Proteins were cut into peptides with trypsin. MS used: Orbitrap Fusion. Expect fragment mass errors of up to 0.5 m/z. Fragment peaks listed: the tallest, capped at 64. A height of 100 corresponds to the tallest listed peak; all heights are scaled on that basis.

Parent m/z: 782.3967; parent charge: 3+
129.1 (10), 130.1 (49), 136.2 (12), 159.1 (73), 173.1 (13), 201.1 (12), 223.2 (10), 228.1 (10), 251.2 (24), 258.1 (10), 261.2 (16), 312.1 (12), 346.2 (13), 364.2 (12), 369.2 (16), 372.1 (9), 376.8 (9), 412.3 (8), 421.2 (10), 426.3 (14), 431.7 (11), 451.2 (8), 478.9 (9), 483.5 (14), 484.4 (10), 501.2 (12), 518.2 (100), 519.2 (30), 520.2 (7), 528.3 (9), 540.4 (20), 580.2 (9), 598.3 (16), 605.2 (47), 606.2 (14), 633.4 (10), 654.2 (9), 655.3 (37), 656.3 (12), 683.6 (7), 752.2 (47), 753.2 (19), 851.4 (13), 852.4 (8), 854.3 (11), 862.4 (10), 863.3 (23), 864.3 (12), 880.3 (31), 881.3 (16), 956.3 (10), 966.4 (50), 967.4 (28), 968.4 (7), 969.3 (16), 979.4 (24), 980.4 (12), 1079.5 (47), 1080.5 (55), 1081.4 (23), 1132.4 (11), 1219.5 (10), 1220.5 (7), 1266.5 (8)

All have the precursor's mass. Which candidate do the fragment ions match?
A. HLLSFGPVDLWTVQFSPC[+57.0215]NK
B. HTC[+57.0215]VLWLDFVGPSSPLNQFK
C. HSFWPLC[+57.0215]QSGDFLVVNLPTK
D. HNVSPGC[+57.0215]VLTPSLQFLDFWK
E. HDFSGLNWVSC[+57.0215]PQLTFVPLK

A
b and y ions that find a matching peak: 23 for A, 0 for B, 4 for C, 4 for D and 2 for E.

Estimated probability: 0.99
Interpreted peaks: y2 = 261.2; y3 = 421.2; y4 = 518.2; y5 = 605.2; y6 = 752.2; y7 = 880.3; y8 = 979.4; y9 = 1080.5; y10 = 1266.5; b2 = 251.2; b3 = 364.2; b4 = 451.2; b5 = 598.3; b6 = 655.3; b8 = 851.4; b8²⁺ = 426.3; b9 = 966.4; b10 = 1079.5; b10²⁺ = 540.4; b11²⁺ = 633.4; b12²⁺ = 683.6; y1-H2O = 129.1; y4-NH3 = 501.2; y7-NH3 = 863.3; b3-H2O = 346.2; b5-H2O = 580.2; b7²⁺ or y6²⁺ = 376.8; imm. W = 159.1; y4 M+1 = 519.2; y5 M+1 = 606.2; b6 M+1 = 656.3; y6 M+1 = 753.2; b8 M+1 = 852.4; y7-NH3 M+1 = 864.3; y7 M+1 = 881.3; b9 M+1 = 967.4; y8 M+1 = 980.4; y9 M+1 = 1081.4